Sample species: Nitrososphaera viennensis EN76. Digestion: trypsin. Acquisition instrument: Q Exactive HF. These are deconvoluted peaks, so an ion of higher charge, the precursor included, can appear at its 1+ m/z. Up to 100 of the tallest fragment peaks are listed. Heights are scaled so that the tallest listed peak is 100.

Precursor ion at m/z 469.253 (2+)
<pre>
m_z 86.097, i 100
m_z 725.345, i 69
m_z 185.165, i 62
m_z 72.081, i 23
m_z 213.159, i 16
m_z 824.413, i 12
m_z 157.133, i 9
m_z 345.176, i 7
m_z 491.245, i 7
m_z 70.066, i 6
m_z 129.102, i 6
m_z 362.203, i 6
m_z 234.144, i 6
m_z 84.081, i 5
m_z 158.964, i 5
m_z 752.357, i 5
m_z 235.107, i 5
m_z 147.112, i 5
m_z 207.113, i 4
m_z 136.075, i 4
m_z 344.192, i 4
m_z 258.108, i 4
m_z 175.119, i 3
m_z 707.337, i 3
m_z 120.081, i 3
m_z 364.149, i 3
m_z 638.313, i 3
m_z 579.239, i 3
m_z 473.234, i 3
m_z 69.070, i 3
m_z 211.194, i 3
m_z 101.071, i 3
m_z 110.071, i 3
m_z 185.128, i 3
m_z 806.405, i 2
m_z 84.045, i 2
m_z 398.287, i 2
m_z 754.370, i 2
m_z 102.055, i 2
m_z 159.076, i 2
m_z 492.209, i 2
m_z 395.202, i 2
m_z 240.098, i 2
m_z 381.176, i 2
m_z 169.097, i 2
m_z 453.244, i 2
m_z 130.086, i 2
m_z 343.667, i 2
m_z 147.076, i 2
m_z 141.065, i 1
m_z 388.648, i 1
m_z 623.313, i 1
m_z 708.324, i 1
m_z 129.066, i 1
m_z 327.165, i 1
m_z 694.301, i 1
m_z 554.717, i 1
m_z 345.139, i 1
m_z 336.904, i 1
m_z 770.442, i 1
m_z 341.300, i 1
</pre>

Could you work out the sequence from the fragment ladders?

The precursor sits at m/z 469.253 with charge 2+, so the neutral mass is 936.491 Da.

Start at 19.018 (water plus a proton) and follow the y series from the C-terminus:
y1 147.112: +128.094 = K
y2 234.144: +87.032 = S
y3 362.203: +128.059 = Q
y4 491.245: +129.042 = E
y5 638.313: +147.068 = F
y6 725.345: +87.032 = S
y7 824.413: +99.068 = V
Beyond the last y ion, up to the whole peptide (MH+): 113.09 = L/I

The match is the peptide IVSFEQSK. Its calculated mass is 936.492 Da. The ladders do not distinguish L from I.

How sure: confident
Peaks accounted for: 86.097 [imm. L/I]; 725.345 [y6]; 185.165 [a2]; 72.081 [imm. V]; 213.159 [b2]; 824.413 [y7]; 345.176 [y3-NH3]; 491.245 [y4]; 129.102 [y1-H2O]; 362.203 [y3]; 234.144 [y2]; 84.081 [imm. K-NH3]; 235.107 [internal-SF]; 147.112 [y1]; 207.113 [internal-SF-CO]; 344.192 [y3-H2O]; 258.108 [internal-EQ]; 707.337 [y6-H2O]; 120.081 [imm. F]; 364.149 [internal-SFE]; 638.313 [y5]; 473.234 [y4-H2O]; 101.071 [imm. Q]; 806.405 [y7-H2O]; 84.045 [imm. E-H2O]; 102.055 [imm. E]; 492.209 [internal-SFEQ]; 240.098 [internal-EQ-H2O]; 130.086 [y1-NH3]; 708.324 [y6-NH3]; 345.139 [internal-EQS]